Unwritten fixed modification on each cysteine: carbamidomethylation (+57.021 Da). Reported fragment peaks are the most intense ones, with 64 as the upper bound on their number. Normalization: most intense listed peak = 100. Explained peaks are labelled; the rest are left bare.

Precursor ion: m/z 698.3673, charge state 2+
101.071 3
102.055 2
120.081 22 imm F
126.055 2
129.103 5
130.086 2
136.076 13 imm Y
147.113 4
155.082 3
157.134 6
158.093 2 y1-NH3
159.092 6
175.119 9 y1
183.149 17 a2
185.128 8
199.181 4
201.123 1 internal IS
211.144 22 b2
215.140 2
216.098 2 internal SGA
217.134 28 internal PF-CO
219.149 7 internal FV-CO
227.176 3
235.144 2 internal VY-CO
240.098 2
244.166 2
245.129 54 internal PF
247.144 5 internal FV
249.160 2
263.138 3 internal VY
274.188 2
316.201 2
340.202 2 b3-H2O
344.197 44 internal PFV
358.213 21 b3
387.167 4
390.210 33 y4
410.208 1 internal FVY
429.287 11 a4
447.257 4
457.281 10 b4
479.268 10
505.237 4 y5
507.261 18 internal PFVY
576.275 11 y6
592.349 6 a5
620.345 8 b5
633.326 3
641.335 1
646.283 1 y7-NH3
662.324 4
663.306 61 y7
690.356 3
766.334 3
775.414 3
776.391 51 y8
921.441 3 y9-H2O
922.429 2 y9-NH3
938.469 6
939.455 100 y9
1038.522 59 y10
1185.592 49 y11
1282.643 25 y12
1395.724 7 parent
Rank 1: IPFVYISAN(deam)SGAR
Match probability: 99%
PTMs: deamidation on N9
Chemical formula: C64H98N16O19
Monoisotopic mass: 1394.7194 Da
Mass error: +0.5 ppm
Explained intensity: 88%
Cleavages seen: 10 of 12
Protein: Acetyl-CoA carboxylase, putative (Tb08.10K10.720, Q57YR7)
Residues: 1559-1571
Neutral mass: 1394.720 Da
Residues the ladder does not order: S10-A12

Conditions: Organism(s): Trypanosoma brucei. Sample details: material: cells; time: bloodstream form. Proteins were digested with trypsin. The instrument in this experiment was Q Exactive. Charge deconvolution was applied to those fragments whose charge was readable.